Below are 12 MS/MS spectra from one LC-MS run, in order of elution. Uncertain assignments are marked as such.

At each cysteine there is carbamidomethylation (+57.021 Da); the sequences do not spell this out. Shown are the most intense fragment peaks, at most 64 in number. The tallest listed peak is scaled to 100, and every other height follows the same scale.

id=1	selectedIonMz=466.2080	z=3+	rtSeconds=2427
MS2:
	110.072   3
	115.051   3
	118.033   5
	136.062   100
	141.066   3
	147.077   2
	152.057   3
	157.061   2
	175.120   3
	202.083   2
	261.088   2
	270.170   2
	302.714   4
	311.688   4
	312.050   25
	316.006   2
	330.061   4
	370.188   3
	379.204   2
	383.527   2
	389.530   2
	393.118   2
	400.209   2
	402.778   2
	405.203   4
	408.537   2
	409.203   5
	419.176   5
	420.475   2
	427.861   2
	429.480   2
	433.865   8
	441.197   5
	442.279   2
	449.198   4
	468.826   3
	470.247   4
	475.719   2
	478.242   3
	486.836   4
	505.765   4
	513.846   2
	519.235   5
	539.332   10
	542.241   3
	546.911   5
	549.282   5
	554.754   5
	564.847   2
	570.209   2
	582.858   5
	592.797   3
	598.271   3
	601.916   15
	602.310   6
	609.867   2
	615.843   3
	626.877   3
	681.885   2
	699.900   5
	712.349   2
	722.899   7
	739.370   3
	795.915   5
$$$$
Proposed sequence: GGSSASLHNS[Phospho]LMR
Confidence: high
Matched peaks:
y(1)	175.120
y(6)++	419.176
y(7)++	475.719
y(8)++	519.235
y(9)++	554.754
y(10)++	598.271
b(2)	115.051
b(3)	202.083
y(5)-H3PO4	602.310
y(6)-H3PO4	739.370
y(6)-H3PO4++	370.188
y(8)-H3PO4++	470.247
y(9)-H3PO4++	505.765
y(10)-H3PO4++	549.282
y(11)-H3PO4++	592.797
imm(H)	110.072

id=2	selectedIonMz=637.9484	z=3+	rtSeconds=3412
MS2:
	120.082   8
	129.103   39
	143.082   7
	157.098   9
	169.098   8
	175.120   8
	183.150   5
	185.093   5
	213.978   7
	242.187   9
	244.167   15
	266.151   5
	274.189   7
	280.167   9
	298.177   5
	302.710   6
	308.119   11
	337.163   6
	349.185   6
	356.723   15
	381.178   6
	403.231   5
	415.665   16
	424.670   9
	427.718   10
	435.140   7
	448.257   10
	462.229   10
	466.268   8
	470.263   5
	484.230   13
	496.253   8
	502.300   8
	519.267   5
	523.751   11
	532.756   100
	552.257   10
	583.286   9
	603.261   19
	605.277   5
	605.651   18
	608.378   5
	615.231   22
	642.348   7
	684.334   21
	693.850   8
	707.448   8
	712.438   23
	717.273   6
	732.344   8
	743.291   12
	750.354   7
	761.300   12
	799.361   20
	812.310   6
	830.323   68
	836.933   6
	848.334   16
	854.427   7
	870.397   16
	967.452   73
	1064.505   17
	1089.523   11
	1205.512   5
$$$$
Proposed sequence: [Gln->pyro-Glu]-QRS[Phospho]PTQSPPADTSFSSR
Confidence: high
Matched peaks:
y(1)	175.120
y(3)	349.185
y(4)	496.253
y(5)	583.286
y(6)	684.334
y(7)	799.361
y(8)	870.397
y(9)	967.452
y(9)++	484.230
y(10)	1064.505
y(10)++	532.756
b(3)	435.140
b(6)	761.300
b(7)	848.334
b(7)++	424.670
y(10)-H2O++	523.751
b(3)-H3PO4	337.163
b(5)-H2O	615.231
b(5)-H2O++	308.119
b(6)-H2O	743.291
b(7)-H3PO4	750.354
b(7)-H2O	830.323
b(7)-H2O++	415.665
int. SP-CO	157.098
int. PA	169.098
int. SP	185.093
int. PPA	266.151
int. PPAD	381.178
imm(F)	120.082

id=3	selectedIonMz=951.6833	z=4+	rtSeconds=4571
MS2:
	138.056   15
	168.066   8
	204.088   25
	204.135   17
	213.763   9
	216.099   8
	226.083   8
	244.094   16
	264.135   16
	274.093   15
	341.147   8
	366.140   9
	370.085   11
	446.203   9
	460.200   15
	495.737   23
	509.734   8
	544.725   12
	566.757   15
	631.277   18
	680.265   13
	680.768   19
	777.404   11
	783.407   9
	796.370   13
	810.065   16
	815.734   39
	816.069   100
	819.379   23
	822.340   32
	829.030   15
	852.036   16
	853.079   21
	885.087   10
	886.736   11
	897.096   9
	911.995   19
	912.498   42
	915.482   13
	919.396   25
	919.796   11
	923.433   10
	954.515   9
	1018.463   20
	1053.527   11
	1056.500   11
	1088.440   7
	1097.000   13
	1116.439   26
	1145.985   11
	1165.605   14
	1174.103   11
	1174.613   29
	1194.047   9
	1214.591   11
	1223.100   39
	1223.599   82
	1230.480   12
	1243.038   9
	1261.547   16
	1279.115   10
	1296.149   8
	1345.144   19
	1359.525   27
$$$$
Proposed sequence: VTNHEDGS[Phospho]PVNEPNETT[Phospho]PLTEPEKLPLKEEDGK
Confidence: medium
Other contenders: VTNHEDGS[Phospho]PVNEPNET[Phospho]TPLTEPEKLPLKEEDGK (very low); VT[Phospho]NHEDGSPVNEPNETT[Phospho]PLTEPEKLPLKEEDGK (very low)
Matched peaks, taking the likeliest candidate:
y(2)	204.135
y(8)	915.482
y(16)++	911.995
y(21)++	1223.100
y(21)+++	815.734
b(10)	1116.439
b(11)	1230.480
b(12)	1359.525
b(12)++	680.265
y(21)-H3PO4++	1174.103
y(21)-NH3++	1214.591
y(22)-NH3++	1279.115
b(8)-H3PO4	822.340
b(9)-H3PO4	919.396
b(9)-H3PO4++	460.200
b(10)-H3PO4	1018.463
b(10)-H3PO4++	509.734
b(11)-H3PO4++	566.757
b(12)-H3PO4	1261.547
b(12)-H3PO4++	631.277
a(10)	1088.440
int. NEP	341.147
b(12)++ iso1	680.768
y(21)+++ iso1	816.069
y(21)-H3PO4++ iso1	1174.613
y(21)++ iso1	1223.599

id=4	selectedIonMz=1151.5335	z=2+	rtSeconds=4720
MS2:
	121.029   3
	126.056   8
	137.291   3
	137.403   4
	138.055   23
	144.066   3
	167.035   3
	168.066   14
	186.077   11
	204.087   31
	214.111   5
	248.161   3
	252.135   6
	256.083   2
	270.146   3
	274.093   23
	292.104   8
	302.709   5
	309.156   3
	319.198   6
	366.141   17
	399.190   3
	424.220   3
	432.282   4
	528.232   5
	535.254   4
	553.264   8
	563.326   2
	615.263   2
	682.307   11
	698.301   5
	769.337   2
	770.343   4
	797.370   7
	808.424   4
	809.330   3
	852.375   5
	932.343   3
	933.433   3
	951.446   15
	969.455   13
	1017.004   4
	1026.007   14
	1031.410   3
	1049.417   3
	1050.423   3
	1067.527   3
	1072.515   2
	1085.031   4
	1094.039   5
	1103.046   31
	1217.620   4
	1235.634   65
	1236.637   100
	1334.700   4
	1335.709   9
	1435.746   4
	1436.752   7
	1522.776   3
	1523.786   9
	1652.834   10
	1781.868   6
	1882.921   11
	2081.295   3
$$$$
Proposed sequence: ATPAT[Phospho]EESTVPTTQSSAMLATK
Confidence: fairly high
Other contenders: AT[Phospho]PATEESTVPTTQSSAMLATK (very low); ATPATEES[Phospho]TVPTTQSSAMLATK (very low)
Matched peaks, taking the likeliest candidate:
y(2)	248.161
y(3)	319.198
y(4)	432.282
y(5)	563.326
y(8)	808.424
y(12)	1235.634
y(13)	1334.700
y(14)	1435.746
y(15)	1522.776
b(3)	270.146
y(12)-H2O	1217.620
b(3)-H2O	252.135
b(5)-H3PO4	424.220
b(6)-H3PO4	553.264
b(7)-H3PO4	682.307
b(8)-H3PO4	769.337
b(10)-H3PO4	969.455
b(10)-H2O	1049.417
b(10)-H2O iso1	1050.423
y(14) iso1	1436.752

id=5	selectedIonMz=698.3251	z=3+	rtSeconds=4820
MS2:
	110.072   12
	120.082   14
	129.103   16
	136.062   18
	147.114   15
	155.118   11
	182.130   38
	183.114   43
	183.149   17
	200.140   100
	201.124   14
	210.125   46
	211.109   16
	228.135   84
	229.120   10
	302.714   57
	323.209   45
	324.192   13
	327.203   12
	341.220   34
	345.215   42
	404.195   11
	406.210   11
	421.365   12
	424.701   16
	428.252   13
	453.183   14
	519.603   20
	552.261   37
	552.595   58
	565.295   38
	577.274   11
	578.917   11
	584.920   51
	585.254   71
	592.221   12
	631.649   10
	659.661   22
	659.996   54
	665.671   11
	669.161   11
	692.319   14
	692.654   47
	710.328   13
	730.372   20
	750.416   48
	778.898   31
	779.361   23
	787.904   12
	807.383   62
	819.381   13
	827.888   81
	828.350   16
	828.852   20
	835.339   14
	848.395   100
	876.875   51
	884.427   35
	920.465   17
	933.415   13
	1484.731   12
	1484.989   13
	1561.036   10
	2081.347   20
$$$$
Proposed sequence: QVLPPGTSHFT[Phospho]PPQT[Phospho]PTK
Confidence: low
Other contenders: QVLPPGTS[Phospho]HFTPPQT[Phospho]PTK (very low); QVLPPGT[Phospho]SHFTPPQT[Phospho]PTK (very low)
Matched peaks, taking the likeliest candidate:
y(1)	147.114
y(3)	345.215
y(7)	848.395
y(7)++	424.701
y(14)++	828.350
y(15)++	876.875
y(15)+++	584.920
y(16)++	933.415
b(2)	228.135
b(3)	341.220
y(1)-H2O	129.103
y(3)-H2O	327.203
y(4)-H3PO4	428.252
y(7)-H3PO4	750.416
y(14)-H3PO4++	779.361
y(15)-H3PO4++	827.888
y(16)-H3PO4++	884.427
b(2)-H2O	210.125
b(2)-NH3	211.109
b(3)-H2O	323.209
b(3)-NH3	324.192
a(2)	200.140
parent-H3PO4+++	665.671
parent-H2O+++	692.319
parent-NH3+++	692.654
int. PPGTSH	577.274
imm(H)	110.072
imm(F)	120.082
y(15)+++ iso1	585.254
y(14)++ iso1	828.852

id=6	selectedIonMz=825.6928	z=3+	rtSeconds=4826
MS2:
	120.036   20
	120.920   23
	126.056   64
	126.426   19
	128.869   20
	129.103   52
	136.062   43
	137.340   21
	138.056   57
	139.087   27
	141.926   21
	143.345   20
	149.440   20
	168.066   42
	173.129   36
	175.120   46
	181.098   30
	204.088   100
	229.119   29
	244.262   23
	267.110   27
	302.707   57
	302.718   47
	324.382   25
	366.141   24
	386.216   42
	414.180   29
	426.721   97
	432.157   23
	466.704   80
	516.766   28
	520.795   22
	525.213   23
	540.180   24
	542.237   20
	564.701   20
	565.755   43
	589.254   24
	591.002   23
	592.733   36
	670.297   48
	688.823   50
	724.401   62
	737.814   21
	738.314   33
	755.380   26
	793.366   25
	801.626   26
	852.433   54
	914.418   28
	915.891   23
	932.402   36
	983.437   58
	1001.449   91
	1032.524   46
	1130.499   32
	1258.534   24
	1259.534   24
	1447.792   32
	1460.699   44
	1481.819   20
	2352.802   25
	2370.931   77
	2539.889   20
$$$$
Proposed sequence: EHFQAGPFSPCSPT[Phospho]PPGQSPNR
Confidence: fairly high
Other contenders: EHFQAGPFSPCSPTPPGQS[Phospho]PNR (very low)
Matched peaks, taking the likeliest candidate:
y(1)	175.120
y(3)	386.216
y(7)	755.380
y(8)	852.433
y(8)++	426.721
y(10)	1130.499
y(10)++	565.755
y(13)++	737.814
b(2)	267.110
b(3)	414.180
b(4)	542.237
b(6)	670.297
b(8)	914.418
b(9)	1001.449
b(11)	1258.534
y(10)-H3PO4	1032.524
y(10)-H3PO4++	516.766
y(13)-H3PO4++	688.823
b(4)-NH3	525.213
b(9)-H2O	983.437
int. SPCS	432.157
y(13)++ iso1	738.314
b(11) iso1	1259.534

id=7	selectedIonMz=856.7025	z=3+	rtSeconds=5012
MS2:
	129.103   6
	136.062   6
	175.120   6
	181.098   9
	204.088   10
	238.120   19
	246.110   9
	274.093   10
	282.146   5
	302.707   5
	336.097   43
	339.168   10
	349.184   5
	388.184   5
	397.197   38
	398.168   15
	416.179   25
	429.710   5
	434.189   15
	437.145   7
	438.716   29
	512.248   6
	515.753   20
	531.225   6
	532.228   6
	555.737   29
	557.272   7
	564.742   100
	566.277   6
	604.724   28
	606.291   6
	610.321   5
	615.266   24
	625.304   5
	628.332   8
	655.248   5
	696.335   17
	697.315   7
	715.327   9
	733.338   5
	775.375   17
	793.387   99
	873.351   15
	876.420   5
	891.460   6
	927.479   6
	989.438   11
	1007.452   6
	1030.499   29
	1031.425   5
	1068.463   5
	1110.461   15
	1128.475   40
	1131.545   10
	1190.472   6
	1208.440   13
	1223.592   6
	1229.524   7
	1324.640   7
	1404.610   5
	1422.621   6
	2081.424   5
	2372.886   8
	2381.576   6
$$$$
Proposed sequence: SGTSTPTTPGS[Phospho]TAITPGT[Phospho]PPSYSSR
Confidence: low
Other contenders: SGTSTPTTPGST[Phospho]AITPGT[Phospho]PPSYSSR (very low); SGTSTPTT[Phospho]PGSTAITPGT[Phospho]PPSYSSR (very low)
Matched peaks, taking the likeliest candidate:
y(1)	175.120
y(3)	349.184
y(4)	512.248
y(6)	696.335
y(7)	793.387
y(7)++	397.197
y(9)	1031.425
y(10)	1128.475
y(10)++	564.742
y(11)	1229.524
y(11)++	615.266
b(3)	246.110
b(5)	434.189
b(8)	733.338
y(7)-H2O	775.375
y(8)-H3PO4	876.420
y(8)-H3PO4++	438.716
y(10)-H3PO4	1030.499
y(10)-H2O	1110.461
y(10)-H3PO4++	515.753
y(10)-H2O++	555.737
y(11)-H3PO4	1131.545
y(11)-H3PO4++	566.277
b(5)-H2O	416.179
b(8)-H2O	715.327
b(15)-H2O	1422.621
int. PPS	282.146
int. PGT[Phospho]	336.097
int. TPGT[Phospho]	437.145

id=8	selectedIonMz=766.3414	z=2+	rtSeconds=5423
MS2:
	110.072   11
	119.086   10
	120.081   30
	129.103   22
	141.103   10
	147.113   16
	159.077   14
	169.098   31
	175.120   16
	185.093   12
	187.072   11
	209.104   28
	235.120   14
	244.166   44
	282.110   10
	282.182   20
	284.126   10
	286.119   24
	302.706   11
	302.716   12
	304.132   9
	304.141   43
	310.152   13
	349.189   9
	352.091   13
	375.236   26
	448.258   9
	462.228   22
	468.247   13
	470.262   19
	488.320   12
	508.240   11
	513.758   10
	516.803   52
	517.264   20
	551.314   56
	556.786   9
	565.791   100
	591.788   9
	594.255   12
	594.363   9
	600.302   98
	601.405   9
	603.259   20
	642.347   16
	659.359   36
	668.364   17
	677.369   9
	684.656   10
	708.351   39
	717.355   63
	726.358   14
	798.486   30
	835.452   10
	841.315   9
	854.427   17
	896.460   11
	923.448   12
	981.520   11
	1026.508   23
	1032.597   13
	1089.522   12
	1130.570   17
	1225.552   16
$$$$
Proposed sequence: FSS[Phospho]PHQS[Phospho]LLSIR
Confidence: high
Matched peaks:
y(1)	175.120
y(3)	375.236
y(4)	488.320
y(5)	601.405
y(7)	896.460
y(8)++	517.264
y(9)	1130.570
y(9)++	565.791
y(7)-H3PO4	798.486
y(9)-H3PO4	1032.597
y(9)-H3PO4++	516.803
y(9)-H2O++	556.786
y(10)-H3PO4++	600.302
b(3)-H3PO4	304.132
parent-H3PO4++	717.355
int. SS[Phospho]P	352.091
imm(H)	110.072
imm(F)	120.081

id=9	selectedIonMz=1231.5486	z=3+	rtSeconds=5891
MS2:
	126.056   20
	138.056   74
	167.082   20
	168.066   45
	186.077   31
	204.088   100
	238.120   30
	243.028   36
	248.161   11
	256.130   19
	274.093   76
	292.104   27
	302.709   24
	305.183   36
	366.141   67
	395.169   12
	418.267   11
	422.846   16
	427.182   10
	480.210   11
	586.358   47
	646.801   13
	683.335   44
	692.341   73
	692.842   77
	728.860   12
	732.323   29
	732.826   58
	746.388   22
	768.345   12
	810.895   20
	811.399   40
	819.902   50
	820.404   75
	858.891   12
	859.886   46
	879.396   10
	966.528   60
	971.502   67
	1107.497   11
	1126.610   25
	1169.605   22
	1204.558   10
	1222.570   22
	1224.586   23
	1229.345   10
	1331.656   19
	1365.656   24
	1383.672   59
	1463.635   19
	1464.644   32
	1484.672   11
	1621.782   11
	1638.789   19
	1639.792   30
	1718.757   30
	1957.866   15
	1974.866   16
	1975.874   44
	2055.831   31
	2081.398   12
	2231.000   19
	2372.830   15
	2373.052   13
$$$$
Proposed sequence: [Acetyl]-AEPSAATQSHSISSSSFGAEPSAPGGGGS[Phospho]PGACPALGTK
Confidence: fairly high
Matched peaks:
y(2)	248.161
y(3)	305.183
y(4)	418.267
y(6)	586.358
y(7)	746.388
y(10)	971.502
y(16)	1463.635
y(16)++	732.323
y(19)	1718.757
y(19)++	859.886
y(22)	1975.874
b(4)	427.182
b(12)	1222.570
b(20)	1974.866
y(16)-H3PO4	1365.656
y(16)-H3PO4++	683.335
y(19)-H3PO4++	810.895
b(5)-H2O	480.210
b(12)-H2O	1204.558
b(13)-NH3++	646.801
b(18)-NH3++	879.396
b(20)-NH3	1957.866
int. PSA-H2O	238.120
int. PSA	256.130
y(16) iso1	1464.644

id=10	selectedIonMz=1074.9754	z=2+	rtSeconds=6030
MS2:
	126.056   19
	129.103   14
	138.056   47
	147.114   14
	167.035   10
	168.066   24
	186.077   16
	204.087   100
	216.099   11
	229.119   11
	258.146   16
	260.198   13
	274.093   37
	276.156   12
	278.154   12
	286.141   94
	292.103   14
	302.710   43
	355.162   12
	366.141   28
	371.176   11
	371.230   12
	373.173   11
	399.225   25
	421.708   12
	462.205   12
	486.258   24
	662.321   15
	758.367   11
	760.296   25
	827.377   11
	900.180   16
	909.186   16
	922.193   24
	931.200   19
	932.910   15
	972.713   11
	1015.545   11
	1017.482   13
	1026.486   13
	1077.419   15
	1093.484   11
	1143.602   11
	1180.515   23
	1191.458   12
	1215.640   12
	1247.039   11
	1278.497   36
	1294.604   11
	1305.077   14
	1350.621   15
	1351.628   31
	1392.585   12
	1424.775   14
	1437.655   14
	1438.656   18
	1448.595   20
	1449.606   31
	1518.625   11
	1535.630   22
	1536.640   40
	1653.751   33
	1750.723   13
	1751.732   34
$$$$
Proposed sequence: GDIISQSGLSNSTESLDS[Phospho]MK
Confidence: fairly high
Other contenders: GDIISQSGLSNSTES[Phospho]LDSMK (very low)
Matched peaks, taking the likeliest candidate:
y(1)	147.114
y(2)	278.154
y(6)	760.296
y(9)	1077.419
y(10)	1191.458
y(11)	1278.497
y(13)	1448.595
y(14)	1535.630
y(16)	1750.723
b(3)	286.141
b(4)	399.225
b(5)	486.258
b(8)	758.367
y(1)-H2O	129.103
y(4)-H3PO4	462.205
y(6)-H3PO4	662.321
y(10)-H3PO4	1093.484
y(11)-H3PO4	1180.515
y(13)-H3PO4	1350.621
y(14)-H3PO4	1437.655
a(3)	258.146
a(4)	371.230
y(14)-H3PO4 iso1	1438.656
y(13) iso1	1449.606
y(14) iso1	1536.640

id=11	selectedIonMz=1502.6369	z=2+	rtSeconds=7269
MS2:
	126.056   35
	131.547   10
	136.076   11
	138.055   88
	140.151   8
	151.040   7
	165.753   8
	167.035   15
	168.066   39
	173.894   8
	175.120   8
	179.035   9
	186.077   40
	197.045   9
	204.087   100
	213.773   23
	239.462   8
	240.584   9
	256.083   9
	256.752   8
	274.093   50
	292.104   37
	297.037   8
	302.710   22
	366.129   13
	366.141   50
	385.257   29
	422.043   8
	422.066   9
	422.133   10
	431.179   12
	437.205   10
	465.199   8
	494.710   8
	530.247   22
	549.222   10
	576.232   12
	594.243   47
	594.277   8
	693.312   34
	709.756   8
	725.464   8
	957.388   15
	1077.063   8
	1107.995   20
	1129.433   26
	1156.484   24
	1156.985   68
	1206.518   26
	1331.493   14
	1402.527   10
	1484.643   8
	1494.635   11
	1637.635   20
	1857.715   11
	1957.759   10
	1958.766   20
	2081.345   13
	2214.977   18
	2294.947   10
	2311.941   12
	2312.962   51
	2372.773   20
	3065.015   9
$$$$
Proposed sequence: YSDVEVPASVTGYSFASDGDSGTCS[Phospho]PLR
Confidence: medium
Other contenders: YSDVEVPASVTGYSFASDGDSGT[Phospho]CSPLR (very low)
Matched peaks, taking the likeliest candidate:
y(1)	175.120
y(3)	385.257
y(8)	957.388
y(10)	1129.433
y(12)	1331.493
y(13)	1402.527
y(18)	1957.759
y(22)	2311.941
y(22)++	1156.484
b(3)	366.129
b(4)	465.199
b(5)	594.243
b(6)	693.312
y(22)-NH3	2294.947
b(5)-H2O	576.232
a(4)	437.205
int. SDVE	431.179
imm(Y)	136.076
y(18) iso1	1958.766

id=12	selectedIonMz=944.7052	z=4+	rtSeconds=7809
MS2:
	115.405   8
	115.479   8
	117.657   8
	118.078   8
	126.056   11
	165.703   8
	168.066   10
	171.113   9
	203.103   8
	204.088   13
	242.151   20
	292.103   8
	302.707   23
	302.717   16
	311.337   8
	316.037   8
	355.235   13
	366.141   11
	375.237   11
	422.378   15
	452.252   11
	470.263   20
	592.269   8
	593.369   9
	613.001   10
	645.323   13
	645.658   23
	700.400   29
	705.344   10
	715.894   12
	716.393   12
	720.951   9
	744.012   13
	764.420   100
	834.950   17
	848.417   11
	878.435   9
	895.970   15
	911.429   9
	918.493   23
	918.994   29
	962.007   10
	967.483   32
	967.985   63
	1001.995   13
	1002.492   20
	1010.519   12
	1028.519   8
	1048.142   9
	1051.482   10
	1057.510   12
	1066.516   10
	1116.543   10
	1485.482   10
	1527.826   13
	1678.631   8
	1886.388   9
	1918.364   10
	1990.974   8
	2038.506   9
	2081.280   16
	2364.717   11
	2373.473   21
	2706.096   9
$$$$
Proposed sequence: IGALDLTTSSSPTTTTQS[Phospho]PAAS[Phospho]PPPHTGQIPLDLSR
Confidence: medium
Other contenders: IGALDLTTSSS[Phospho]PTTTTQSPAAS[Phospho]PPPHTGQIPLDLSR (very low)
Matched peaks, taking the likeliest candidate:
y(3)	375.237
y(6)	700.400
y(13)++	715.894
y(14)	1527.826
y(14)++	764.420
y(18)++	967.483
y(18)+++	645.323
b(2)	171.113
b(3)	242.151
b(4)	355.235
b(5)	470.263
y(18)-H3PO4++	918.493
y(19)-H3PO4++	1001.995
y(21)-H3PO4++	1116.543
b(5)-H2O	452.252
y(18)+++ iso1	645.658
y(13)++ iso1	716.393
y(18)-H3PO4++ iso1	918.994
y(18)++ iso1	967.985
y(19)-H3PO4++ iso1	1002.492

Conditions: Species: Homo sapiens. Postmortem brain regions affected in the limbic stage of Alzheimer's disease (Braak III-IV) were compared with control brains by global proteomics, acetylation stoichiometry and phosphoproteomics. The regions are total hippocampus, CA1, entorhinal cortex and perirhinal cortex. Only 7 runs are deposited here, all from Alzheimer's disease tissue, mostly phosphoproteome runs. Cryostat sections lysed in SDS/DTT, alkylated, ethanol precipitated; lysines chemically acetylated with NAS-d3 for global/acetylome, or Fe(III)-IMAC phosphopeptide enrichment; tryptic digestion; nanoLC C18 on Q Exactive HF-X, top20 or top15 DDA. The sample: material: brain tissue, perirhinal cortex; clinical group: Alzheimer's disease (Braak stage III-IV); extract: Fe(III)-IMAC phosphopeptide enrichment. For digestion, trypsin was used. Fragmentation mode: HCD.